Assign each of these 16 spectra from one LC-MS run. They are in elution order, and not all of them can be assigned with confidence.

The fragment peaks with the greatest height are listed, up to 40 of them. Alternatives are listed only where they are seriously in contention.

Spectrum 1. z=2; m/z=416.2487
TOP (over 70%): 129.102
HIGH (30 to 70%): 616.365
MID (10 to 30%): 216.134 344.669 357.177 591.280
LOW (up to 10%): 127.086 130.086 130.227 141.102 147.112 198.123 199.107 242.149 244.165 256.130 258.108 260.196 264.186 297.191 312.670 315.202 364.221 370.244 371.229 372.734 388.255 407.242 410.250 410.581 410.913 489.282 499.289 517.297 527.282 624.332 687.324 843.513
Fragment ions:
| m/z | ion |
|---|---|
| 129.102 | y(1)-H2O |
| 130.086 | y(1)-NH3 |
| 147.112 | y(1) |
| 198.123 | b(2)-H2O |
| 199.107 | b(2)-NH3 |
| 216.134 | b(2) |
| 242.149 | int(QL) |
| 258.108 | int(EQ) |
| 260.196 | y(2) |
| 297.191 | b(3)-H2O |
| 315.202 | b(3) |
| 357.177 | int(VEQ) |
| 364.221 | y(6)-NH3++ |
| 370.244 | y(3)-H2O |
| 371.229 | y(3)-NH3 |
| 372.734 | y(6)++ |
| 388.255 | y(3) |
| 407.242 | precursor-H2O++ |
| 499.289 | y(4)-H2O |
| 517.297 | y(4) |
| 616.365 | y(5) |
Likeliest peptide: SKVEQLK, 90%
Calculated monoisotopic mass: 830.4862 Da | Error: -4.0 ppm | Observed mass: 830.483 Da

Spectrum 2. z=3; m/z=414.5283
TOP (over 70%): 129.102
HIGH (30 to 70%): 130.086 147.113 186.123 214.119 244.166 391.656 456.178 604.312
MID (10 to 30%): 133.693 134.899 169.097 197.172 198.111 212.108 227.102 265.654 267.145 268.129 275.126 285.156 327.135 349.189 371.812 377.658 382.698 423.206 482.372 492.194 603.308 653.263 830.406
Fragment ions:
| m/z | ion |
|---|---|
| 129.102 | y(1)-H2O |
| 130.086 | y(1)-NH3 |
| 147.113 | y(1) |
| 212.108 | b(3)++ |
| 327.135 | b(5)++ |
| 391.656 | b(6)++ |
| 423.206 | b(3) |
| 456.178 | b(7)++ |
| 653.263 | b(5) |
Likeliest peptide: REHDDEEALK, 80%
Observed mass: 1240.563 Da

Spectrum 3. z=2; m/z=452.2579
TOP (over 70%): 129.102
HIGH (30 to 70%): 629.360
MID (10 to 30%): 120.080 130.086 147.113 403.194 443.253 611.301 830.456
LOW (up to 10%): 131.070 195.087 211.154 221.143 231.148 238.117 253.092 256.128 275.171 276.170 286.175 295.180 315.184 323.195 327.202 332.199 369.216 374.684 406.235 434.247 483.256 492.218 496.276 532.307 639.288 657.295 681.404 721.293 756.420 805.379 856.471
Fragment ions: none made
Likeliest peptide: unidentified
Observed mass: 902.501 Da

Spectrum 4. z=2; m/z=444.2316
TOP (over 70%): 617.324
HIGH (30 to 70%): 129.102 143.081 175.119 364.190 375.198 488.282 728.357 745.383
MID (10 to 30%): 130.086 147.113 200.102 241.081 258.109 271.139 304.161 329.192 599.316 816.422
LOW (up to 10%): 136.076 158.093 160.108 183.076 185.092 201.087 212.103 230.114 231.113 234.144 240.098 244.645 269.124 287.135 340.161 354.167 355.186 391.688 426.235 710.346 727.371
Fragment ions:
| m/z | ion |
|---|---|
| 143.081 | b(2) |
| 158.093 | y(1)-NH3 |
| 175.119 | y(1) |
| 183.076 | int(AE-H2O) |
| 200.102 | int(AQ) |
| 201.087 | int(AE) |
| 230.114 | int(QE-CO) |
| 240.098 | int(QE-H2O) |
| 244.645 | y(4)++ |
| 258.109 | int(QE) |
| 271.139 | b(3) |
| 287.135 | y(2)-NH3 |
| 304.161 | y(2) |
| 364.190 | y(6)-H2O++ |
| 375.198 | y(3) |
| 488.282 | y(4) |
| 599.316 | y(5)-H2O |
| 617.324 | y(5) |
| 727.371 | y(6)-H2O |
| 728.357 | y(6)-NH3 |
| 745.383 | y(6) |
| 816.422 | y(7) |
Likeliest peptide: AAQELAER, 99%
Calculated monoisotopic mass: 886.4508 Da | Error: -2.5 ppm | Source protein: Structural maintenance of chromosomes protein (Mp_1g29090, A0AAF6AVF5) | Protein's organism: Marchantia polymorpha | Observed mass: 886.449 Da

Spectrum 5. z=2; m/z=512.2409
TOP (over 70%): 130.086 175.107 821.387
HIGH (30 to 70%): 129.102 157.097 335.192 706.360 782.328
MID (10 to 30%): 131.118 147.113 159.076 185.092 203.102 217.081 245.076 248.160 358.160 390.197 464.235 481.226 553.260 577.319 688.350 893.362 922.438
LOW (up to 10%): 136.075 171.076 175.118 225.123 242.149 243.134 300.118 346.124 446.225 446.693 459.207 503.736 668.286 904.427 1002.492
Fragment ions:
| m/z | ion |
|---|---|
| 129.102 | y(1)-H2O |
| 130.086 | y(1)-NH3 |
| 147.113 | y(1) |
| 175.107 | a(2) |
| 185.092 | b(2)-H2O |
| 203.102 | b(2) |
| 217.081 | int(TD) |
| 225.123 | int(EL-H2O) |
| 243.134 | int(EL) |
| 245.076 | int(DE) |
| 248.160 | y(2) |
| 300.118 | b(3)-H2O |
| 335.192 | y(3) |
| 346.124 | int(TDE) |
| 358.160 | int(DEL) |
| 446.225 | y(4)-H2O |
| 459.207 | int(TDEL) |
| 464.235 | y(4) |
| 503.736 | precursor-NH3++ |
| 577.319 | y(5) |
| 688.350 | y(6)-H2O |
| 706.360 | y(6) |
| 821.387 | y(7) |
| 904.427 | y(8)-H2O |
| 922.438 | y(8) |
Likeliest peptide: TTDELESTK, 90%
Calculated monoisotopic mass: 1022.4768 Da | Error: -9.3 ppm | Observed mass: 1022.467 Da

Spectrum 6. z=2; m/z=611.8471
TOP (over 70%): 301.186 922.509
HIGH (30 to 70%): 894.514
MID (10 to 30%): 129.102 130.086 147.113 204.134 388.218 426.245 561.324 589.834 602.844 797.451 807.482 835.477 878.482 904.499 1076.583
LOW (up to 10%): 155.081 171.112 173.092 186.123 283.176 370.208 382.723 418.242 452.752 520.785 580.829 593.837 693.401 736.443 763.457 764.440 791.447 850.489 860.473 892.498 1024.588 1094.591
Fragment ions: none made
Likeliest peptide: no peptide assigned
Observed mass: 1221.680 Da

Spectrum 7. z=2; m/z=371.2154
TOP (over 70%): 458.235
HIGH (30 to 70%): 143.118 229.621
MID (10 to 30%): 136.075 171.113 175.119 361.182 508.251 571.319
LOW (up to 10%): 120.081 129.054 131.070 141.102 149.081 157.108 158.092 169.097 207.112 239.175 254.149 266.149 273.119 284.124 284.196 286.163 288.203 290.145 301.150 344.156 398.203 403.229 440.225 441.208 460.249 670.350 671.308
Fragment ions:
| m/z | ion |
|---|---|
| 141.102 | int(PA-CO) |
| 143.118 | a(2) |
| 157.108 | y(1)-H2O |
| 158.092 | y(1)-NH3 |
| 169.097 | int(PA) |
| 171.113 | b(2) |
| 175.119 | y(1) |
| 229.621 | y(4)++ |
| 273.119 | y(2)-NH3 |
| 284.124 | int(PAD) |
| 284.196 | b(3) |
| 286.163 | y(5)++ |
| 290.145 | y(2) |
| 344.156 | y(3)-NH3 |
| 361.182 | y(3) |
| 440.225 | y(4)-H2O |
| 441.208 | y(4)-NH3 |
| 458.235 | y(4) |
| 571.319 | y(5) |
Likeliest peptide: GIIPADR, 85%
Calculated monoisotopic mass: 740.4181 Da | Error: -2.5 ppm | Observed mass: 740.416 Da

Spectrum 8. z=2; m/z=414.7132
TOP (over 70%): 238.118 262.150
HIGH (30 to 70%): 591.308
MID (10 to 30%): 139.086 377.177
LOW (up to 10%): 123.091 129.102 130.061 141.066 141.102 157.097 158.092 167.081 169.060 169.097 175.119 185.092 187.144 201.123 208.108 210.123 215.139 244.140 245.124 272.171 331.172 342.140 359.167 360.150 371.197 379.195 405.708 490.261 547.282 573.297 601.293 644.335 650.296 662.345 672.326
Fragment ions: none made
Likeliest peptide: not identified
Observed mass: 827.412 Da

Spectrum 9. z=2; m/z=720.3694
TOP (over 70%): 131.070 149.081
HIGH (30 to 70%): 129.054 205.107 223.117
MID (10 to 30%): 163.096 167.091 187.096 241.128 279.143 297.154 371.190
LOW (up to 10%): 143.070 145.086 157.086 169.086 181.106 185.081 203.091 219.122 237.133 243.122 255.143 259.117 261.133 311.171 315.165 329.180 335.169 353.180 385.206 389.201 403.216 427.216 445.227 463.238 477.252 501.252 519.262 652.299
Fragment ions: none made
Likeliest peptide: unassigned
Observed mass: 1438.724 Da

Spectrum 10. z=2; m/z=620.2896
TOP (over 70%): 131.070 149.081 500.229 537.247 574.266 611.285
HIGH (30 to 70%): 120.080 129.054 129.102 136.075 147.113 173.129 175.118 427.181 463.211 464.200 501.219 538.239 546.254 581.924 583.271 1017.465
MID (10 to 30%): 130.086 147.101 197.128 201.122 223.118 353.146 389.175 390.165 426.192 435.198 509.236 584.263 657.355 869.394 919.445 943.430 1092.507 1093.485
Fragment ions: none made
Likeliest peptide: none found
Observed mass: 1238.565 Da

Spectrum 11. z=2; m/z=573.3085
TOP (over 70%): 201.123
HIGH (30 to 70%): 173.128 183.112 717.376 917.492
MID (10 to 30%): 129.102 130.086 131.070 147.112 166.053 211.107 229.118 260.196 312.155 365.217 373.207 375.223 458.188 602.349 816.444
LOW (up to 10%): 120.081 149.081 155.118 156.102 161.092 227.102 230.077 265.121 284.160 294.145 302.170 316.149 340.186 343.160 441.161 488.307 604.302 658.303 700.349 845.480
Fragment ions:
| m/z | ion |
|---|---|
| 129.102 | y(1)-H2O |
| 130.086 | y(1)-NH3 |
| 147.112 | y(1) |
| 201.123 | a(2) |
| 211.107 | b(2)-H2O |
| 229.118 | b(2) |
| 230.077 | int(DN) |
| 260.196 | y(2) |
| 302.170 | a(3) |
| 312.155 | b(3)-H2O |
| 316.149 | int(TVD) |
| 343.160 | int(DNL) |
| 375.223 | y(3) |
| 458.188 | int(DNLD) |
| 488.307 | y(4) |
| 602.349 | y(5) |
| 658.303 | b(6) |
| 700.349 | y(6)-NH3 |
| 717.376 | y(6) |
| 816.444 | y(7) |
| 917.492 | y(8) |
Likeliest peptide: EVTVDNLDLK, 90%
Calculated monoisotopic mass: 1144.5976 Da | Error: +4.3 ppm | Source protein: Protein phosphatase (AXG93_4225s1020, A0A176WRR0) | Protein's organism: Marchantia polymorpha | Observed mass: 1144.602 Da

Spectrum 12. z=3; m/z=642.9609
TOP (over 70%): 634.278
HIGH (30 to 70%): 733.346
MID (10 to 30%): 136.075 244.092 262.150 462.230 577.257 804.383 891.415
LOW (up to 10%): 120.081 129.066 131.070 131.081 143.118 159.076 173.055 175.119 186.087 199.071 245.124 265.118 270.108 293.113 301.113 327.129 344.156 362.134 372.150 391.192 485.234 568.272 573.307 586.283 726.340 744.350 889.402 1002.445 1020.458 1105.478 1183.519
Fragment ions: none made
Likeliest peptide: not identified
Observed mass: 1925.861 Da

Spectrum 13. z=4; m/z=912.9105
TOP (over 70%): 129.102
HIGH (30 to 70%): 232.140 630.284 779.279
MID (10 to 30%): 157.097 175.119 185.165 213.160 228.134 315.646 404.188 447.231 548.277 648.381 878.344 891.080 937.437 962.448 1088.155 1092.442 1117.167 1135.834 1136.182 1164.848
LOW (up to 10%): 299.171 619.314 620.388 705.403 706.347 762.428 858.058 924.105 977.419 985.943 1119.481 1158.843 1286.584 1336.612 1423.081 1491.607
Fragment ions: none made
Likeliest peptide: no reliable match
Observed mass: 3647.613 Da

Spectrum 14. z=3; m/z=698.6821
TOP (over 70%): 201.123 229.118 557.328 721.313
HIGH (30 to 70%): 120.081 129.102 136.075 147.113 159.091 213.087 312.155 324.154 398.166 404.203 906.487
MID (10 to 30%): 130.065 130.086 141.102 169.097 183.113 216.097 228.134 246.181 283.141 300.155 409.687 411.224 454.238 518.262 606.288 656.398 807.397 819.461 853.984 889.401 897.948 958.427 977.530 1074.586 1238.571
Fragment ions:
| m/z | ion |
|---|---|
| 129.102 | y(1)-H2O |
| 130.086 | y(1)-NH3 |
| 136.075 | imm. Y |
| 141.102 | int(AP-CO) |
| 147.113 | y(1) |
| 169.097 | int(AP) |
| 201.123 | a(2) |
| 213.087 | int(DP) |
| 229.118 | b(2) |
| 246.181 | y(2) |
| 283.141 | int(PGQ) |
| 300.155 | b(3) |
| 312.155 | int(VPD) |
| 324.154 | int(PPE) |
| 398.166 | int(PGQD) |
| 411.224 | int(VPDV) |
| 518.262 | int(PASYV) |
| 557.328 | y(5) |
| 606.288 | int(PPEPGQ) |
| 656.398 | y(6) |
| 819.461 | y(7) |
| 897.948 | y(17)++ |
| 906.487 | y(8) |
| 977.530 | y(9) |
| 1074.586 | y(10) |
Likeliest peptide: DLAPPEPGQDPASYVPDVVK, 99%
Calculated monoisotopic mass: 2093.0317 Da | Error: -3.4 ppm | Observed mass: 2093.024 Da

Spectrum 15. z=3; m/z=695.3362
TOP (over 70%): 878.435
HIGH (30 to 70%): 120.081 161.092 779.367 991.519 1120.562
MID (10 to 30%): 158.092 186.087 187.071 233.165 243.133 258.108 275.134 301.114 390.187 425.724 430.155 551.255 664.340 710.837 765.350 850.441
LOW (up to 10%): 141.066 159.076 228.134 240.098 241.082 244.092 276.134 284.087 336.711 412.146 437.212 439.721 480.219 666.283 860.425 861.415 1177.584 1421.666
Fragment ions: none made
Likeliest peptide: unassigned
Observed mass: 2082.987 Da

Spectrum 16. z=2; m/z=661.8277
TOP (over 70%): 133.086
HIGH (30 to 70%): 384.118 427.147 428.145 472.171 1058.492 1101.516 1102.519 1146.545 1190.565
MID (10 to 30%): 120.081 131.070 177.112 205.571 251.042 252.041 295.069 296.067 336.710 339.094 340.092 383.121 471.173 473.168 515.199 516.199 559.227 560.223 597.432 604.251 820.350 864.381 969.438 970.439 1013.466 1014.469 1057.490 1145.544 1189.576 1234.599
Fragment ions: none made
Likeliest peptide: no reliable match
Observed mass: 1321.641 Da

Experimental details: Species sampled: Marchantia polymorpha. Digestion protease: trypsin. Note that the data were acquired on Orbitrap Exploris 480 with HCD fragmentation.